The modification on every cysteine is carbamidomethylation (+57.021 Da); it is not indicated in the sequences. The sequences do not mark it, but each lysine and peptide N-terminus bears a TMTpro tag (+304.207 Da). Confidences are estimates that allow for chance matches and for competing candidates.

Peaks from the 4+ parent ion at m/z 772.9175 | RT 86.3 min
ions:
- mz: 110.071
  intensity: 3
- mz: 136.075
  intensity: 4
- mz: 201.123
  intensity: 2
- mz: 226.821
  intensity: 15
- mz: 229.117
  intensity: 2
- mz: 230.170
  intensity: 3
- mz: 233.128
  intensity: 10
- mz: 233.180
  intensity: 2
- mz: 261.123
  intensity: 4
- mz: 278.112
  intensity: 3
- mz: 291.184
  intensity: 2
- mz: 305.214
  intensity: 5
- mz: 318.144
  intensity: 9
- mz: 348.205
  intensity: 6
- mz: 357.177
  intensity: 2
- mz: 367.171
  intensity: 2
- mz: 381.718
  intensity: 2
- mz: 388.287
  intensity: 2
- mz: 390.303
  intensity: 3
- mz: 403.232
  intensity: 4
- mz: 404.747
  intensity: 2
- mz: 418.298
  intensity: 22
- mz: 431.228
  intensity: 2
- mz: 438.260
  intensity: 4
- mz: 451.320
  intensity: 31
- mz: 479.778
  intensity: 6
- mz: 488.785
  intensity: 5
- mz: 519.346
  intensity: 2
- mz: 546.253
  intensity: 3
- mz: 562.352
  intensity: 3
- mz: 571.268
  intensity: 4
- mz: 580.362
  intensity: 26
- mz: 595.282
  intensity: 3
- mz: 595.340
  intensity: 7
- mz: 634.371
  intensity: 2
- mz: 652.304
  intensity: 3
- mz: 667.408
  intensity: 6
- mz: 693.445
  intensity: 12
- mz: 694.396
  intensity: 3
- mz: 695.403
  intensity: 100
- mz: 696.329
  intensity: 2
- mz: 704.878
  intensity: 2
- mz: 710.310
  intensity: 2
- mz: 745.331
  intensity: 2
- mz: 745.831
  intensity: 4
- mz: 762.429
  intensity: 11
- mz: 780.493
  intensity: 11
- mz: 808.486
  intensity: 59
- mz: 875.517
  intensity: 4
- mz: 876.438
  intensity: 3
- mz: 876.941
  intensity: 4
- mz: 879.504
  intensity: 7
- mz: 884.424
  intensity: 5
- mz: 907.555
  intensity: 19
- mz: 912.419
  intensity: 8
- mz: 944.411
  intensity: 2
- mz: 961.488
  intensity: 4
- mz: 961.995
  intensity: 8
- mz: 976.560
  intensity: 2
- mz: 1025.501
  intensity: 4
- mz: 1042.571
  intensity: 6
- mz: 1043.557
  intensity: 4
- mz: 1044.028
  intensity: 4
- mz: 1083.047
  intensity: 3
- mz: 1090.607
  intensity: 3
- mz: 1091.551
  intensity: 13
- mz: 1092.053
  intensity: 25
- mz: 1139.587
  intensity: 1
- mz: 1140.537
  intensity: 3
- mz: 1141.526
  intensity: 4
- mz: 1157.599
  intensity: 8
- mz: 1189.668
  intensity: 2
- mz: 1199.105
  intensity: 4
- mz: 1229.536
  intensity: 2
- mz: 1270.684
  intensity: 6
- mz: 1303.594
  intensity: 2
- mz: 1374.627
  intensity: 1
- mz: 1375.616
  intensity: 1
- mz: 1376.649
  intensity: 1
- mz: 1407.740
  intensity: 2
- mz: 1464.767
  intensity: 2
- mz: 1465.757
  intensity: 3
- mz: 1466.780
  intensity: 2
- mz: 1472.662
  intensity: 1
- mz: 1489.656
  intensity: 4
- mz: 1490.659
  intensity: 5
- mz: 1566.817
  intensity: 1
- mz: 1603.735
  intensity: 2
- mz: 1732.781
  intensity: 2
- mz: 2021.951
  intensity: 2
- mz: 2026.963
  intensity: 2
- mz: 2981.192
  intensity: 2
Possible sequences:
- LYNIVPYGIDATGHIDYADLEK [75%]
- LYNIVPYGIDATGHIDYDALEK [20%]
The order of two neighbouring residues is in doubt.
Measured neutral mass: 3087.641 Da
Peaks accounted for, assuming the first:
695.403: b3
808.486: b4
451.320: y1
580.362: y2
1092.053: y17++ isotope
418.298: b1
907.555: b5
1091.551: y17++
693.445: y3
780.493: a4
233.128: int(PY-CO)
318.144: int(PYG)
961.995: y15++ isotope
1157.599: y7
879.504: y5
1042.571: y6
667.408: a3
1270.684: y8
305.214: tag ion
261.123: int(PY)
136.075: Y immonium
961.488: y15++
876.941: y13++ isotope
278.112: int(YN)
546.253: int(PYGID)
876.438: y13++
1083.047: y17-NH3++
562.352: y2-H2O
390.303: a1
110.071: H immonium
1464.767: y10
1407.740: y9
431.228: int(PYGI)
201.123: int(ID-CO)
367.171: int(ATGH)
357.177: int(GIDA)
229.117: int(ID)
1139.587: y7-H2O

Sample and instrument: Digestion protease: trypsin. Instrument: Orbitrap Fusion Lumos.